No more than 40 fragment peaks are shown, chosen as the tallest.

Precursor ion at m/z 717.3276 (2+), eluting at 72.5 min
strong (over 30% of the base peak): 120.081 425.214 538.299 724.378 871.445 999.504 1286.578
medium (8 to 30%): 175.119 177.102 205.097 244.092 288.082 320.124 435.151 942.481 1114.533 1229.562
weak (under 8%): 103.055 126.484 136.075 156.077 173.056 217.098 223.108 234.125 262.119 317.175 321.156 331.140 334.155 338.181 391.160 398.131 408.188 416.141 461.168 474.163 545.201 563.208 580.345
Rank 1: FGDDGAFWISYR (confident, 99%)
Modifications: none | Chemical formula: C68H88N16O19 | Error: -0.4 ppm | Intensity explained: 92% | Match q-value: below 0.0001 | From protein: Calpain catalytic domain-containing protein (SMACR_03222, A0A8S9A740) | Location: 484-495 | Species: Sordaria macrospora | Order taken from the database: none
Peak annotations: 120.081: imm F, 136.075: imm Y, 173.056: int GD, 175.119: y(1), 177.102: a(2), 205.097: b(2), 244.092: int DGA, 288.082: int GDD, 320.124: b(3), 321.156: y(2)-NH3, 334.155: int FW, 338.181: y(2), 391.160: int DGAF, 408.188: y(3)-NH3, 425.214: y(3), 435.151: b(4), 474.163: b(5)-H2O, 538.299: y(4), 545.201: b(6)-H2O, 563.208: b(6), 724.378: y(5), 871.445: y(6), 942.481: y(7), 999.504: y(8), 1114.533: y(9), 1229.562: y(10), 1286.578: y(11)

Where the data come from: Material from Sordaria macrospora was analysed. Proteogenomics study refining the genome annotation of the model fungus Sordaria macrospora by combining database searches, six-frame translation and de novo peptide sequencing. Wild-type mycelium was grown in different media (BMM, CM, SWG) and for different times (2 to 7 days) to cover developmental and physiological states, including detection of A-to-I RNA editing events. Conditions of this sample: strain: R19027 (wild type); genotype: wild type; genome: PRJNA391581; material: mycelium; time: 7 days; medium: BMM liquid medium; method: trypsin digestion, pH 8. The digesting enzyme was trypsin.